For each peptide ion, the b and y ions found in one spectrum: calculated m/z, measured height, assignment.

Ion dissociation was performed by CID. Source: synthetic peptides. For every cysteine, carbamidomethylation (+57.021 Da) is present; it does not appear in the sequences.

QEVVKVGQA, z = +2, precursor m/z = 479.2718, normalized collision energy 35
peak 218.114 / 2 = y2,
peak 251.653 / 1 = y5++,
peak 258.108 / 13 = b2,
peak 275.135 / 11 = y3,
peak 301.187 / 1 = y6++,
peak 342.208 / 4 = b6++,
peak 350.721 / 19 = y7++,
peak 357.177 / 10 = b3,
peak 370.719 / 5 = b7++,
peak 374.203 / 25 = y4,
peak 415.243 / 1 = y8++,
peak 456.245 / 6 = b4,
peak 502.298 / 100 = y5,
peak 584.340 / 3 = b5,
peak 601.367 / 31 = y6,
peak 683.409 / 1 = b6,
peak 700.435 / 17 = y7,
peak 740.430 / 2 = b7,
peak 829.478 / 1 = y8,
peak 868.489 / 1 = b8

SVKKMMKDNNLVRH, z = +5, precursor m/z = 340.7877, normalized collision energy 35
peak 104.731 / 1 = y2+++,
peak 148.437 / 1 = b4+++,
peak 156.077 / 99 = y1,
peak 158.105 / 2 = b3++,
peak 175.448 / 4 = y4+++,
peak 187.108 / 19 = b2,
peak 206.127 / 12 = y3++,
peak 213.463 / 12 = y5+++,
peak 222.152 / 5 = b4++,
peak 235.798 / 1 = b6+++,
peak 251.477 / 3 = y6+++,
peak 262.669 / 38 = y4++,
peak 287.673 / 8 = b5++,
peak 289.819 / 10 = y7+++,
peak 312.178 / 76 = y2,
peak 315.203 / 53 = b3,
peak 316.838 / 44 = b8+++,
peak 319.690 / 28 = y5++,
peak 332.518 / 30 = y8+++,
peak 353.193 / 15 = b6++,
peak 376.198 / 75 = y9+++,
peak 376.712 / 75 = y6++,
peak 392.867 / 23 = b10+++,
peak 411.246 / 100 = y3,
peak 417.240 / 21 = b7++,
peak 419.878 / 41 = y10+++,
peak 430.562 / 12 = b11+++,
peak 434.225 / 41 = y7++,
peak 443.298 / 17 = b4,
peak 462.576 / 31 = y11+++,
peak 463.584 / 5 = b12+++,
peak 474.754 / 14 = b8++,
peak 498.273 / 22 = y8++,
peak 505.275 / 13 = y12+++,
peak 515.618 / 1 = b13+++,
peak 524.330 / 13 = y4,
peak 531.775 / 11 = b9++,
peak 538.297 / 3 = y13+++,
peak 563.793 / 16 = y9++,
peak 574.338 / 1 = b5,
peak 588.797 / 12 = b10++,
peak 629.313 / 7 = y10++,
peak 638.373 / 2 = y5,
peak 645.339 / 1 = b11++,
peak 693.361 / 1 = y11++,
peak 705.379 / 1 = b6,
peak 752.416 / 1 = y6,
peak 806.942 / 1 = y13++,
peak 867.443 / 1 = y7

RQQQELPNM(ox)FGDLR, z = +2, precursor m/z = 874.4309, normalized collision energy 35
peak 285.167 / 1 = b2,
peak 288.203 / 78 = y2,
peak 403.230 / 1 = y3,
peak 413.226 / 2 = b3,
peak 460.251 / 1 = y4,
peak 483.229 / 1 = y8++,
peak 541.284 / 3 = b4,
peak 571.275 / 1 = b9++,
peak 604.292 / 1 = y10++,
peak 607.320 / 2 = y5,
peak 644.809 / 2 = b10++,
peak 668.322 / 1 = y11++,
peak 670.327 / 27 = b5,
peak 673.320 / 2 = b11++,
peak 783.411 / 21 = b6,
peak 787.375 / 3 = b13++,
peak 796.380 / 1 = y13++,
peak 868.398 / 1 = y7,
peak 880.464 / 1 = b7,
peak 965.451 / 5 = y8,
peak 994.506 / 5 = b8,
peak 1078.535 / 16 = y9,
peak 1141.542 / 3 = b9,
peak 1207.578 / 2 = y10,
peak 1288.610 / 2 = b10,
peak 1335.636 / 1 = y11,
peak 1345.632 / 2 = b11,
peak 1460.659 / 100 = b12,
peak 1463.695 / 3 = y12,
peak 1573.743 / 5 = b13,
peak 1591.753 / 3 = y13

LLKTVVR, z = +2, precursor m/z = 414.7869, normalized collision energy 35
peak 175.119 / 5 = y1,
peak 227.175 / 15 = b2,
peak 228.663 / 1 = b4++,
peak 274.187 / 4 = y2,
peak 301.703 / 76 = y5++,
peak 327.731 / 1 = b6++,
peak 355.270 / 4 = b3,
peak 358.245 / 24 = y6++,
peak 373.256 / 15 = y3,
peak 456.318 / 10 = b4,
peak 474.303 / 81 = y4,
peak 555.386 / 2 = b5,
peak 602.398 / 100 = y5,
peak 654.455 / 6 = b6,
peak 715.482 / 6 = y6

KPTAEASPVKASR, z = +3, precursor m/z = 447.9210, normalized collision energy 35
peak 131.579 / 1 = y2++,
peak 164.105 / 1 = b3++,
peak 167.098 / 1 = y3++,
peak 175.119 / 3 = y1,
peak 199.624 / 3 = b4++,
peak 226.155 / 24 = b2,
peak 231.145 / 6 = y4++,
peak 262.151 / 5 = y2,
peak 264.145 / 1 = b5++,
peak 280.679 / 1 = y5++,
peak 299.663 / 1 = b6++,
peak 327.203 / 1 = b3,
peak 329.206 / 58 = y6++,
peak 333.188 / 35 = y3,
peak 343.179 / 2 = b7++,
peak 391.706 / 5 = b8++,
peak 398.240 / 2 = b4,
peak 408.240 / 59 = y8++,
peak 461.283 / 44 = y4,
peak 472.762 / 16 = y9++,
peak 505.287 / 1 = b10++,
peak 527.282 / 16 = b5,
peak 540.806 / 5 = b11++,
peak 558.804 / 100 = y11++,
peak 560.352 / 13 = y5,
peak 584.322 / 1 = b12++,
peak 657.404 / 30 = y6,
peak 685.352 / 19 = b7,
peak 744.436 / 11 = y7,
peak 782.404 / 1 = b8,
peak 815.473 / 11 = y8,
peak 881.473 / 10 = b9,
peak 944.516 / 4 = y9,
peak 1009.568 / 1 = b10,
peak 1015.553 / 4 = y10,
peak 1080.605 / 1 = b11,
peak 1116.601 / 1 = y11

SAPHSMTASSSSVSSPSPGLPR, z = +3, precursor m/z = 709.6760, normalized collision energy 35
peak 256.129 / 1 = b3,
peak 270.169 / 3 = y5++,
peak 272.172 / 12 = y2,
peak 362.211 / 11 = y7++,
peak 385.256 / 2 = y3,
peak 392.176 / 1 = b8++,
peak 393.188 / 1 = b4,
peak 405.727 / 3 = y8++,
peak 442.277 / 5 = y4,
peak 479.208 / 1 = b10++,
peak 480.220 / 1 = b5,
peak 498.777 / 2 = y10++,
peak 522.724 / 2 = b11++,
peak 539.330 / 40 = y5,
peak 542.293 / 2 = y11++,
peak 566.240 / 4 = b12++,
peak 585.809 / 3 = y12++,
peak 611.261 / 3 = b6,
peak 615.775 / 34 = b13++,
peak 626.362 / 9 = y6,
peak 629.325 / 1 = y13++,
peak 659.291 / 26 = b14++,
peak 672.841 / 4 = y14++,
peak 702.807 / 5 = b15++,
peak 712.308 / 1 = b7,
peak 723.415 / 100 = y7,
peak 751.333 / 2 = b16++,
peak 758.884 / 1 = y16++,
peak 783.345 / 3 = b8,
peak 794.849 / 45 = b17++,
peak 810.447 / 28 = y8,
peak 824.404 / 1 = y17++,
peak 870.377 / 1 = b9,
peak 871.886 / 1 = b19++,
peak 897.479 / 65 = y9,
peak 928.428 / 48 = b20++,
peak 936.449 / 1 = y19++,
peak 957.409 / 3 = b10,
peak 976.955 / 2 = b21++,
peak 984.976 / 1 = y20++,
peak 996.547 / 5 = y10,
peak 1020.494 / 1 = y21++,
peak 1044.442 / 2 = b11,
peak 1083.579 / 3 = y11,
peak 1131.474 / 3 = b12,
peak 1170.611 / 1 = y12,
peak 1230.542 / 2 = b13,
peak 1317.574 / 2 = b14,
peak 1404.606 / 4 = b15,
peak 1588.691 / 1 = b17

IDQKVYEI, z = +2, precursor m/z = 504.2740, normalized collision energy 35
peak 229.118 / 26 = b2,
peak 243.140 / 30 = b4++,
peak 261.145 / 11 = y2,
peak 357.177 / 10 = b3,
peak 374.205 / 4 = b6++,
peak 390.219 / 10 = y6++,
peak 424.208 / 23 = y3,
peak 438.727 / 68 = b7++,
peak 447.732 / 4 = y7++,
peak 485.272 / 11 = b4,
peak 523.276 / 5 = y4,
peak 584.340 / 26 = b5,
peak 651.371 / 20 = y5,
peak 747.404 / 46 = b6,
peak 779.430 / 56 = y6,
peak 876.446 / 100 = b7,
peak 894.457 / 27 = y7

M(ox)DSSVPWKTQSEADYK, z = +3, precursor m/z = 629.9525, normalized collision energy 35
peak 213.105 / 1 = y3++,
peak 263.070 / 7 = b2,
peak 310.176 / 14 = y2,
peak 313.145 / 1 = y5++,
peak 350.102 / 6 = b3,
peak 356.661 / 1 = y6++,
peak 425.203 / 2 = y3,
peak 437.134 / 2 = b4,
peak 471.214 / 2 = y8++,
peak 474.218 / 2 = b8++,
peak 496.240 / 2 = y4,
peak 524.742 / 1 = b9++,
peak 535.262 / 6 = y9++,
peak 536.202 / 10 = b5,
peak 588.771 / 7 = b10++,
peak 625.283 / 1 = y5,
peak 632.287 / 1 = b11++,
peak 633.255 / 1 = b6,
peak 676.828 / 100 = y11++,
peak 696.809 / 4 = b12++,
peak 712.315 / 9 = y6,
peak 726.362 / 18 = y12++,
peak 732.327 / 2 = b13++,
peak 769.878 / 34 = y13++,
peak 789.841 / 18 = b14++,
peak 813.394 / 29 = y14++,
peak 819.334 / 2 = b7,
peak 840.373 / 3 = y7,
peak 870.907 / 13 = y15++,
peak 871.372 / 13 = b15++,
peak 941.421 / 4 = y8,
peak 947.429 / 1 = b8,
peak 1048.477 / 1 = b9,
peak 1069.516 / 2 = y9,
peak 1176.535 / 1 = b10,
peak 1263.567 / 1 = b11,
peak 1352.648 / 1 = y11,
peak 1392.610 / 1 = b12

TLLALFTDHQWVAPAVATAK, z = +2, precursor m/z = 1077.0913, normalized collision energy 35
peak 319.198 / 8 = y3,
peak 328.223 / 3 = b3,
peak 390.235 / 18 = y4,
peak 399.260 / 8 = b4,
peak 489.303 / 15 = y5,
peak 507.293 / 2 = y10++,
peak 512.344 / 10 = b5,
peak 560.340 / 5 = y6,
peak 571.322 / 3 = y11++,
peak 657.393 / 100 = y7,
peak 659.413 / 22 = b6,
peak 697.365 / 4 = y13++,
peak 713.380 / 4 = b12++,
peak 728.430 / 95 = y8,
peak 747.889 / 7 = y14++,
peak 748.898 / 5 = b13++,
peak 760.460 / 5 = b7,
peak 797.425 / 12 = b14++,
peak 827.499 / 36 = y9,
peak 832.943 / 4 = b15++,
peak 875.487 / 9 = b8,
peak 877.965 / 9 = y16++,
peak 882.478 / 11 = b16++,
peak 913.483 / 7 = y17++,
peak 968.520 / 9 = b18++,
peak 970.025 / 12 = y18++,
peak 1012.546 / 32 = b9,
peak 1013.578 / 100 = y10,
peak 1026.568 / 11 = y19++,
peak 1140.605 / 48 = b10,
peak 1141.636 / 88 = y11,
peak 1278.695 / 42 = y12,
peak 1326.684 / 32 = b11,
peak 1393.722 / 14 = y13,
peak 1425.753 / 62 = b12,
peak 1494.770 / 20 = y14,
peak 1496.790 / 97 = b13,
peak 1593.842 / 1 = b14,
peak 1641.838 / 11 = y15,
peak 1664.880 / 4 = b15,
peak 1754.922 / 3 = y16,
peak 1763.948 / 9 = b16,
peak 1825.960 / 1 = y17,
peak 1834.985 / 4 = b17,
peak 1939.044 / 2 = y18

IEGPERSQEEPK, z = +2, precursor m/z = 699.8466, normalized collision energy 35
peak 243.134 / 1 = b2,
peak 244.166 / 21 = y2,
peak 300.155 / 1 = b3,
peak 359.174 / 1 = y6++,
peak 373.208 / 3 = y3,
peak 385.196 / 1 = b7++,
peak 397.208 / 1 = b4,
peak 437.225 / 1 = y7++,
peak 449.225 / 1 = b8++,
peak 502.251 / 1 = y4,
peak 513.746 / 1 = b9++,
peak 526.251 / 1 = b5,
peak 550.273 / 2 = y9++,
peak 578.267 / 1 = b10++,
peak 578.783 / 100 = y10++,
peak 626.794 / 1 = b11++,
peak 630.309 / 1 = y5,
peak 643.305 / 7 = y11++,
peak 682.352 / 9 = b6,
peak 717.341 / 2 = y6,
peak 769.384 / 1 = b7,
peak 873.442 / 5 = y7,
peak 897.442 / 4 = b8,
peak 1002.485 / 1 = y8,
peak 1026.485 / 21 = b9,
peak 1099.538 / 1 = y9,
peak 1155.528 / 72 = b10,
peak 1156.559 / 38 = y10,
peak 1252.580 / 1 = b11,
peak 1285.602 / 1 = y11

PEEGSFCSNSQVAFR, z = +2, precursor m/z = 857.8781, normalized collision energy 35
peak 322.187 / 17 = y2,
peak 356.145 / 18 = b3,
peak 393.224 / 49 = y3,
peak 411.217 / 1 = y7++,
peak 413.167 / 11 = b4,
peak 454.733 / 1 = y8++,
peak 492.293 / 26 = y4,
peak 500.199 / 7 = b5,
peak 534.748 / 2 = y9++,
peak 608.282 / 1 = y10++,
peak 620.352 / 18 = y5,
peak 647.267 / 9 = b6,
peak 651.798 / 1 = y11++,
peak 680.309 / 1 = y12++,
peak 707.383 / 34 = y6,
peak 744.830 / 19 = y13++,
peak 807.298 / 9 = b7,
peak 809.352 / 6 = y14++,
peak 821.426 / 28 = y7,
peak 894.330 / 3 = b8,
peak 908.458 / 64 = y8,
peak 1008.373 / 10 = b9,
peak 1068.489 / 100 = y9,
peak 1095.405 / 5 = b10,
peak 1215.557 / 48 = y10,
peak 1223.463 / 7 = b11,
peak 1302.590 / 22 = y11,
peak 1322.532 / 22 = b12,
peak 1359.611 / 44 = y12,
peak 1393.569 / 11 = b13,
peak 1488.654 / 28 = y13,
peak 1540.637 / 9 = b14,
peak 1617.696 / 2 = y14

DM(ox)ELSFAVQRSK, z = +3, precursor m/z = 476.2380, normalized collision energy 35
peak 147.113 / 1 = y1,
peak 234.145 / 1 = y2,
peak 259.656 / 1 = y4++,
peak 263.070 / 12 = b2,
peak 309.190 / 2 = y5++,
peak 344.709 / 3 = y6++,
peak 390.246 / 2 = y3,
peak 392.112 / 6 = b3,
peak 418.243 / 5 = y7++,
peak 461.759 / 22 = y8++,
peak 505.196 / 2 = b4,
peak 518.301 / 43 = y9++,
peak 518.305 / 43 = y4,
peak 582.822 / 100 = y10++,
peak 592.228 / 2 = b5,
peak 597.285 / 1 = b10++,
peak 617.373 / 3 = y5,
peak 640.801 / 1 = b11++,
peak 656.340 / 2 = y11++,
peak 688.410 / 1 = y6,
peak 739.297 / 1 = b6,
peak 810.334 / 1 = b7,
peak 835.478 / 1 = y7,
peak 909.402 / 1 = b8,
peak 922.510 / 1 = y8,
peak 1035.595 / 1 = y9,
peak 1037.461 / 1 = b9

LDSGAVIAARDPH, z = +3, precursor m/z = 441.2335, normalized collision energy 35
peak 127.068 / 1 = y2++,
peak 156.077 / 5 = y1,
peak 229.118 / 27 = b2,
peak 253.130 / 94 = y2,
peak 262.632 / 1 = y4++,
peak 298.151 / 1 = y5++,
peak 316.150 / 4 = b3,
peak 333.670 / 1 = y6++,
peak 368.156 / 1 = y3,
peak 373.172 / 1 = b4,
peak 390.212 / 6 = y7++,
peak 439.746 / 1 = y8++,
peak 444.209 / 1 = b5,
peak 475.264 / 11 = y9++,
peak 477.772 / 1 = b10++,
peak 503.775 / 13 = y10++,
peak 524.258 / 1 = y4,
peak 535.285 / 83 = b11++,
peak 543.277 / 6 = b6,
peak 547.291 / 100 = y11++,
peak 604.805 / 40 = y12++,
peak 656.361 / 3 = b7,
peak 666.332 / 1 = y6,
peak 727.398 / 1 = b8,
peak 779.416 / 1 = y7,
peak 798.436 / 1 = b9,
peak 878.484 / 1 = y8